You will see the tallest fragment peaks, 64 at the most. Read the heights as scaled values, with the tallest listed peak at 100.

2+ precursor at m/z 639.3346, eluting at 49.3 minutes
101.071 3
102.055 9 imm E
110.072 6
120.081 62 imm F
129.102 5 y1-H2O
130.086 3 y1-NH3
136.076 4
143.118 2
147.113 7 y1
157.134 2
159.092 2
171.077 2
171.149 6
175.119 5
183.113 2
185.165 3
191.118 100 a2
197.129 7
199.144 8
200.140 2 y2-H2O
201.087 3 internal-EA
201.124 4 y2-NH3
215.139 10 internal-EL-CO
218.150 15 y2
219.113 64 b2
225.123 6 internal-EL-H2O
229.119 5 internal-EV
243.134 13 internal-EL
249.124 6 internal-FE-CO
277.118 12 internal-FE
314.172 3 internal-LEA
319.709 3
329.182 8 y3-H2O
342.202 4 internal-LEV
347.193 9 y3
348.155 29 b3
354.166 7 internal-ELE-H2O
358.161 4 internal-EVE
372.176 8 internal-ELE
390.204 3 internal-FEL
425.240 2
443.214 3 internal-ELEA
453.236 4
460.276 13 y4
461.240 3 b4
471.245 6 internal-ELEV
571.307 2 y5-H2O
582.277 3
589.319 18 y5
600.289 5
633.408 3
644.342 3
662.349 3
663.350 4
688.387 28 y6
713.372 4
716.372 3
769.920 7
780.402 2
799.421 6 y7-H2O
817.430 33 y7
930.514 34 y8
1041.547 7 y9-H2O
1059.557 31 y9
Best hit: AFELEVELEAK (confidence 99%)
Mods: none | Chemical formula: C58H92N12O20 | Calculated mass: 1276.6551 Da | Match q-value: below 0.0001 | Taxon: Cupriavidus necator | Order taken from the database: A1-F2

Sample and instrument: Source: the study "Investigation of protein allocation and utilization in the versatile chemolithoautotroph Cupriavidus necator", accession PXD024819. Taxonomy: Cupriavidus necator H16. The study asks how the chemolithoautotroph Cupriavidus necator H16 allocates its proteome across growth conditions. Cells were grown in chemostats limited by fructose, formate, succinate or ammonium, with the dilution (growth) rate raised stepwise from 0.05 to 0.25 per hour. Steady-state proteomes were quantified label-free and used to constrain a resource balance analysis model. Experimental condition: strain: H16 (DSM 428); genome: GCA_000009285.2; material: whole cells; setting: chemostat steady state; medium: minimal medium, ammonium limitation (fructose carbon source); dilution rate: 0.20 per hour. The peptides come from proteins digested with trypsin. Mass spectrometer Q Exactive HF, fragmentation HCD.